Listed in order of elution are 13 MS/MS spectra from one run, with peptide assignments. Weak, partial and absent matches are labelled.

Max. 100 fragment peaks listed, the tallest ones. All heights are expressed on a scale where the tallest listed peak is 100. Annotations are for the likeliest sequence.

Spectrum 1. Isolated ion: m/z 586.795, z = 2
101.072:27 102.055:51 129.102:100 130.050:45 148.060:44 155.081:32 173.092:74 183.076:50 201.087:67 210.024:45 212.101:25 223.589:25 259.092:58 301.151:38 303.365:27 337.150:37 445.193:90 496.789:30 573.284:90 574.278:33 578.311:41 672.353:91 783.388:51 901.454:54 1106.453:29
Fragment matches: imm Q 101.072; a(1) 102.055; y(1)-H2O 130.050; y(1) 148.060; a(2) 173.092; b(2)-H2O 183.076; b(2) 201.087; y(2)-H2O 259.092; internal ATQ 301.151; y(4) 445.193; y(5) 573.284; y(6) 672.353; y(7)-NH3 783.388; y(8) 901.454
Proposed sequence: EAATQVKPAEE
Reliability: high, 99%
Modifications: none | Calculated monoisotopic mass: 1171.5721 Da | Residues whose order the peaks leave open: E1-A2, T4-Q5, P8-E10

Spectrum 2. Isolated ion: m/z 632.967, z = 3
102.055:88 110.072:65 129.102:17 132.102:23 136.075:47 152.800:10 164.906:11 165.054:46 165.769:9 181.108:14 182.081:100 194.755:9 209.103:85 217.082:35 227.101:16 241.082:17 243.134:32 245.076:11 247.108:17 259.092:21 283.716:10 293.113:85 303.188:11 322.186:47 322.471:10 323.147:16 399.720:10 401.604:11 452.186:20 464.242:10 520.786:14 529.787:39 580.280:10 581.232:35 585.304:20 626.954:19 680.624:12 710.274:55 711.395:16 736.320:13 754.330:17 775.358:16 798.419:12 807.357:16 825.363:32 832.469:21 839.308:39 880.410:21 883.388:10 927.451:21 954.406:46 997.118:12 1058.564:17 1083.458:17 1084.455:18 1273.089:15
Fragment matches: imm E 102.055; imm H 110.072; y(1) 132.102; a(2) 181.108; b(2) 209.103; y(2)-H2O 243.134; b(3) 323.147; b(4) 452.186; y(9)-H2O++ 520.786; y(9)++ 529.787; b(5) 581.232; y(10)-H2O++ 585.304; p-H2O+++ 626.954; b(6) 710.274; internal PEKKEV 711.395; b(13)++ 775.358; y(7) 832.469; b(7) 839.308; y(15)++ 880.410; b(15)++ 883.388; y(9) 1058.564
Proposed sequence: HANEEEEPEKKEVSEL
Reliability: high, 99%
Modifications: none | Calculated monoisotopic mass: 1895.8749 Da | Residues whose order the peaks leave open: P8-E9, K10-V13, S14-E15

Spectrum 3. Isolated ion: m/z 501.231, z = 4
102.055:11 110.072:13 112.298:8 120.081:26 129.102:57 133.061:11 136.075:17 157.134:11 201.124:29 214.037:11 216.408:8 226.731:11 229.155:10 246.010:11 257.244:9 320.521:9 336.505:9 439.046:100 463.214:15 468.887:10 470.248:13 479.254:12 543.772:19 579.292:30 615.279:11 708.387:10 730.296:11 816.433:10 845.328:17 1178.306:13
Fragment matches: imm E 102.055; a(2) 201.124; y(12)+++ 463.214; y(8)-H2O++ 470.248; y(8)++ 479.254; y(9)++ 543.772; y(10)++ 579.292; b(5) 615.279; b(6) 730.296; b(7) 845.328
Proposed sequence: DLRDDDDAEEEGPKREL
Reliability: fairly high, 90%
Modifications: none | Calculated monoisotopic mass: 2000.8923 Da | Residues whose order the peaks leave open: D1-D5, E10-L17

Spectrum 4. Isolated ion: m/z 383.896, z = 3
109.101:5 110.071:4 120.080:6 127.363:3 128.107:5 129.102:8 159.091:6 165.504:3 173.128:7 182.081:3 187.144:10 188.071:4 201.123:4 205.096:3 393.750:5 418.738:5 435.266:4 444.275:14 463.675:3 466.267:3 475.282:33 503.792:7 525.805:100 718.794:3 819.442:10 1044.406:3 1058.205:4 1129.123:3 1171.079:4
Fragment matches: a(2) 173.128; y(1) 182.081; b(2) 201.123; y(7)++ 418.738; b(8)++ 435.266; y(8)++ 475.282; y(9)++ 525.805; y(7)-NH3 819.442
Proposed sequence: VTISRGRVVY
Reliability: high, 98%
Modifications: none | Calculated monoisotopic mass: 1148.6666 Da | Residues whose order the peaks leave open: S4-V8

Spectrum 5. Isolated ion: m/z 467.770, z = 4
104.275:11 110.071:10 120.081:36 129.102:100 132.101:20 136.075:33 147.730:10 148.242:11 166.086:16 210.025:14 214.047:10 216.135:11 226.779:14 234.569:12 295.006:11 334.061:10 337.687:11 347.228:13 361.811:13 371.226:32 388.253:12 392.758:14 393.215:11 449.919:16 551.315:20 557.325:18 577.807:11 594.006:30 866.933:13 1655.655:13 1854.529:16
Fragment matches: none made
Proposed sequence: unassigned

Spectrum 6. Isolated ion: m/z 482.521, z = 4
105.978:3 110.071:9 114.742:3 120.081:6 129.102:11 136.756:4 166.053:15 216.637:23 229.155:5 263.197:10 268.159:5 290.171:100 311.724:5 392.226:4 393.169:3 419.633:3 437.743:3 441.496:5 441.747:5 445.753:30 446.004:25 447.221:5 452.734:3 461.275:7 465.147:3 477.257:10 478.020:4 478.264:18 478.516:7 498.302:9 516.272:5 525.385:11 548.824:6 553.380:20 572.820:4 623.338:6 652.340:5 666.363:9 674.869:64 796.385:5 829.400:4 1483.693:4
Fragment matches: imm H 110.071; imm F 120.081; y(4)++ 290.171; b(6)++ 392.226; y(11)+++ 477.257; p-H2O++++ 478.020; p-NH3++++ 478.264; p-NH3++++ 13C 478.516; b(4) 498.302; y(8)++ 516.272; b(9)++ 548.824; b(11)++ 674.869
Proposed sequence: RLIDREIISHDTRRF
Reliability: fairly high, 90%
Modifications: none | Calculated monoisotopic mass: 1926.0548 Da | Residues whose order the peaks leave open: R1-D4, R5-E6, I8-S9, H10-D11, T12-F15

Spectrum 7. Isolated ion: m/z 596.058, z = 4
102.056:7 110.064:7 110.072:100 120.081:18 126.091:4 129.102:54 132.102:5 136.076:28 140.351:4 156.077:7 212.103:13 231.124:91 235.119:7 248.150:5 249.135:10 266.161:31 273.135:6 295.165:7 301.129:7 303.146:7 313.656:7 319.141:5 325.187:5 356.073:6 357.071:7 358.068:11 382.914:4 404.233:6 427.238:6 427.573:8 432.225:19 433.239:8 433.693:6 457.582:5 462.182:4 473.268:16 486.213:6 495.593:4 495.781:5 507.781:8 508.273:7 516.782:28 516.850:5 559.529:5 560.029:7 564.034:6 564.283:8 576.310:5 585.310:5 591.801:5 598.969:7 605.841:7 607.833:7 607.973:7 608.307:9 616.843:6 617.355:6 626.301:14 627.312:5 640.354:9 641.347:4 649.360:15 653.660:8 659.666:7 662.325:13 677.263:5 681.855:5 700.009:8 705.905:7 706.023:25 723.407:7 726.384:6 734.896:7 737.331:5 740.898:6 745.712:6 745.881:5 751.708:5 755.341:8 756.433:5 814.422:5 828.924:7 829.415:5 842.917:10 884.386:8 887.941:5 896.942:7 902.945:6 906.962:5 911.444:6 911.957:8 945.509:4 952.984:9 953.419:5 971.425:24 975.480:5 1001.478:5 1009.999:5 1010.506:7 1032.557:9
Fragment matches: imm E 102.056; imm H 110.072; y(1) 132.102; imm Y 136.076; internal PN 212.103; internal HP 235.119; b(2)-H2O 248.150; b(2)-NH3 249.135; b(2) 266.161; internal HY-CO 273.135; y(2) 295.165; internal HY 301.129; y(5)++ 313.656; internal PNI 325.187; b(10)+++ 404.233; y(3) 432.225; b(11)+++ 433.239; y(7)-H2O++ 433.693; y(8)++ 486.213; y(19)++++ 564.034; y(19)++++ 13C 564.283; p-NH3++++ 591.801; b(10)++ 605.841; y(5) 626.301; b(11)-H2O++ 640.354; b(11)++ 649.360; b(12)++ 705.905; y(18)+++ 706.023; y(6)-H2O 737.331; b(13)-NH3++ 740.898; y(19)+++ 751.708; y(6) 755.341; y(7) 884.386; y(15)-NH3++ 887.941; b(16)++ 906.962; y(16)++ 952.984; y(8)-H2O 953.419; y(8) 971.425; y(17)-NH3++ 1001.478; y(17)++ 1009.999; y(17)++ 13C 1010.506
Proposed sequence: KHPNIVRLHDSISEEGHHYL
Reliability: high, 99%
Modifications: none | Calculated monoisotopic mass: 2380.2036 Da | Residues whose order the peaks leave open: I5-D10

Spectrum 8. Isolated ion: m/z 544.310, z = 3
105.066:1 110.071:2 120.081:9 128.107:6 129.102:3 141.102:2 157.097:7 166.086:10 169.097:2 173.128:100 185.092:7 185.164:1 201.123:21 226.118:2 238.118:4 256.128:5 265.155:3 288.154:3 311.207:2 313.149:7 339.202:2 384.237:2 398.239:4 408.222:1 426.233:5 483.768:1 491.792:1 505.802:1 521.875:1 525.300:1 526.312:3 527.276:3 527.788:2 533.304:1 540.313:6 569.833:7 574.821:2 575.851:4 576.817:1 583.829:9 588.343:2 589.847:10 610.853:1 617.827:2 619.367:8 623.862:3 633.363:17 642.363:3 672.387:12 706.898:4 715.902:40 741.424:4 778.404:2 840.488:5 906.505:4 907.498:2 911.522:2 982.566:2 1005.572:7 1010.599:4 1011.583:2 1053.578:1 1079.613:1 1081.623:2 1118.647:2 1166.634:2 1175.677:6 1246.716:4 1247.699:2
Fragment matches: imm F 120.081; internal PA-CO 141.102; internal SP-CO 157.097; y(1) 166.086; internal PA 169.097; a(2) 173.128; internal SP 185.092; b(2) 201.123; internal PAG 226.118; internal SPA-H2O 238.118; internal SPA 256.128; y(2) 265.155; b(3) 288.154; internal SPAG 313.149; internal PAGI 339.202; y(10)++ 588.343; y(11)++ 623.862; y(12)++ 672.387; y(13)-H2O++ 706.898; y(13)++ 715.902; y(6) 778.404; y(7) 906.505; y(8) 1005.572; y(9) 1118.647; y(10) 1175.677; y(11) 1246.716
Proposed sequence: SISPAGIVKRDELVF
Reliability: high, 99%
Modifications: none | Calculated monoisotopic mass: 1629.9090 Da | Residues whose order the peaks leave open: S1-I2, R10-L13

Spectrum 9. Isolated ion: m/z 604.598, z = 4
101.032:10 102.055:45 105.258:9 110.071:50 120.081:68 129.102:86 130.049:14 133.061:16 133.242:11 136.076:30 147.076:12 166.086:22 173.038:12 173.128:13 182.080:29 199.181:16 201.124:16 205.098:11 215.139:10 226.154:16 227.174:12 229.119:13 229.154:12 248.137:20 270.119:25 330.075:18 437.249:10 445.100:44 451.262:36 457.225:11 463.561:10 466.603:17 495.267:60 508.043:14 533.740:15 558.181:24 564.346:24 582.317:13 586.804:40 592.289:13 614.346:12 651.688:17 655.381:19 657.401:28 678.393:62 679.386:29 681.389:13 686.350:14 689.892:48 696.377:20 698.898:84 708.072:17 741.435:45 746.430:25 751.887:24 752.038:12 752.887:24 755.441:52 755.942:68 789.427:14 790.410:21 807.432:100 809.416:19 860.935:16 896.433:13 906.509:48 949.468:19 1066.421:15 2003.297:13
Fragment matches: imm E 102.055; imm Y 136.076; y(1) 182.080; y(3) 451.262; y(4) 564.346; b(12)++ 655.381; b(6) 657.401; y(5) 678.393; b(13)-H2O++ 689.892; b(13)++ 698.898; b(14)-H2O++ 746.430; b(14)++ 755.441; b(14)++ 13C 755.942; y(6)-H2O 789.427; y(6)-NH3 790.410; y(6) 807.432; y(7) 906.509
Proposed sequence: GTKRTLPKGQLESIVENIRIY
Reliability: fairly high, 90%
Modifications: none | Calculated monoisotopic mass: 2414.3645 Da | Residues whose order the peaks leave open: G1-L6, P7-E12, R19-I20

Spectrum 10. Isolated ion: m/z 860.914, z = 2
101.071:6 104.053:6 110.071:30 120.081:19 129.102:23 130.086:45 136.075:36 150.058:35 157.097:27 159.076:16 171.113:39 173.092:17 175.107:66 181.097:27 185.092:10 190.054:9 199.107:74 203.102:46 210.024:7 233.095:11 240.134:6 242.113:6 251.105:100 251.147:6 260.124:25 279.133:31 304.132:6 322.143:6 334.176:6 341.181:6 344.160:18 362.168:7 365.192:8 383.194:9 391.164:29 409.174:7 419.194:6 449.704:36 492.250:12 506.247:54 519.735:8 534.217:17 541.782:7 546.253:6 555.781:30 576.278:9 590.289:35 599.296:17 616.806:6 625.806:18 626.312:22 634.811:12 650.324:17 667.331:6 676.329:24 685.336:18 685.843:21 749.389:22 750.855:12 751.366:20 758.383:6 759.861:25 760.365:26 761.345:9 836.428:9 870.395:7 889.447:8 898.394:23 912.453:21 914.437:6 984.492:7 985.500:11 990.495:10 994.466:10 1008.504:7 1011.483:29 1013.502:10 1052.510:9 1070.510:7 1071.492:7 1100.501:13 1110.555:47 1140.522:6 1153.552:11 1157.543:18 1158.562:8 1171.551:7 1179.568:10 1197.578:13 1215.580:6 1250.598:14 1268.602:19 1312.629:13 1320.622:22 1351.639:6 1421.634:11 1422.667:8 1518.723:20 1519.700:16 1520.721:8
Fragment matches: none made
Proposed sequence: unidentified

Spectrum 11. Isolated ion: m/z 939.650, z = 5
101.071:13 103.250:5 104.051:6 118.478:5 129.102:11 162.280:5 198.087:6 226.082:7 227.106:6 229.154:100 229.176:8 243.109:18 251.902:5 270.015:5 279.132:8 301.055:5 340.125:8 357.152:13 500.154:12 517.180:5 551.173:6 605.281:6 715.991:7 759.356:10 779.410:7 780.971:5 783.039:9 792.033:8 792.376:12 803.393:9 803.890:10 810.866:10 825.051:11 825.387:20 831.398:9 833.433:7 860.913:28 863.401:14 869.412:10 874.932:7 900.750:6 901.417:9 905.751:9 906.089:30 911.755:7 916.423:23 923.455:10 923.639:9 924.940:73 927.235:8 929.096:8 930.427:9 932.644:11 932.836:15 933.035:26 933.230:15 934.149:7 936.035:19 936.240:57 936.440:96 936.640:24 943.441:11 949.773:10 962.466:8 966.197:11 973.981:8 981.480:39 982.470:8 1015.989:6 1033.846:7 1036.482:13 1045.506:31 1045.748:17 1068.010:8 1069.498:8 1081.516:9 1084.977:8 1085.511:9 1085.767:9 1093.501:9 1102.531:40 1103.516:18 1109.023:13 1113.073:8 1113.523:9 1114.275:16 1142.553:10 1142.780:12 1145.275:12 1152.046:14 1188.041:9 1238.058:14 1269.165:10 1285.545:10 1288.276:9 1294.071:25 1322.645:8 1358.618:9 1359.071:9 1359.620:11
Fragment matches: a(1) 101.071; imm M 104.051; b(2)-NH3 226.082; y(2) 229.154; b(2) 243.109; b(3)-NH3 340.125; b(3) 357.152; b(4)-NH3 500.154; b(4) 517.180; y(14)++ 803.393; y(14)++ 13C 803.890; y(8) 833.433; y(15)++ 860.913; b(23)+++ 911.755; y(16)-NH3++ 916.423; y(16)++ 924.940; p-H2O^5 936.035; p-NH3^5 936.240; p-NH3^5 13C 936.440; p-NH3^5 13C2 936.640; y(17)++ 981.480; y(18)++ 1045.506; y(19)++ 1102.531; y(20)++ 1152.046; b(20)-NH3++ 1188.041; y(23)++ 1322.645; b(23)-NH3++ 1358.618; b(34)+++ 1359.620
Proposed sequence: QNNC[Carbamidomethyl]GETEQDTEKM[Oxidation]KKILEVVNQIQDEERMVQSQKSSSPL
Reliability: fairly high, 90%
Modifications: carbamidomethylation on C4 and oxidation on M14 | Calculated monoisotopic mass: 4693.2269 Da | Residues whose order the peaks leave open: Q1-N2, G5-I17, L18-V20, E27-Q32, S33-Q34, K35-S38, P39-L40

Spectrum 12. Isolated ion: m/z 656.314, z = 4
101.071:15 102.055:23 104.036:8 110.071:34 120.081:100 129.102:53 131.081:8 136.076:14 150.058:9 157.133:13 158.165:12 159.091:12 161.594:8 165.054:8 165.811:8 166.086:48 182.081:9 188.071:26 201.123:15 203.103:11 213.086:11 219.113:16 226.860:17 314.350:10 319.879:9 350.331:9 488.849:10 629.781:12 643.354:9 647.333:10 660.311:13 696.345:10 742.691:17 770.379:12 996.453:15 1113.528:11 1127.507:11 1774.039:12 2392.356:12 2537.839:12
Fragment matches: none made
Proposed sequence: not identified

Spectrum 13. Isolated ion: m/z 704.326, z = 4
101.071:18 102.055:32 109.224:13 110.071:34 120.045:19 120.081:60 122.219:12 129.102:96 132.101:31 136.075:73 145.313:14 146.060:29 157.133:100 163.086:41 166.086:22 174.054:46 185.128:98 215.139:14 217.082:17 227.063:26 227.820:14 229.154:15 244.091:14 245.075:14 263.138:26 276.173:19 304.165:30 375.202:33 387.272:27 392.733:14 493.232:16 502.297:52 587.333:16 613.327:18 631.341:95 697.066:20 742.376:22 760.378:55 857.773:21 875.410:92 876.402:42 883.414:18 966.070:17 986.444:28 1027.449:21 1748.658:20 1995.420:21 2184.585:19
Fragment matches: none made
Proposed sequence: unknown

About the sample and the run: Species of origin: Homo sapiens. Recorded for this sample: material: prefrontal cortex, sarkosyl-insoluble filament extract; clinical group: FTLD-TDP type C; extract: sarkosyl-insoluble, chymotrypsin digest; fraction: 5. Protease used: chymotrypsin. Instrument and fragmentation method: Q Exactive Plus, HCD.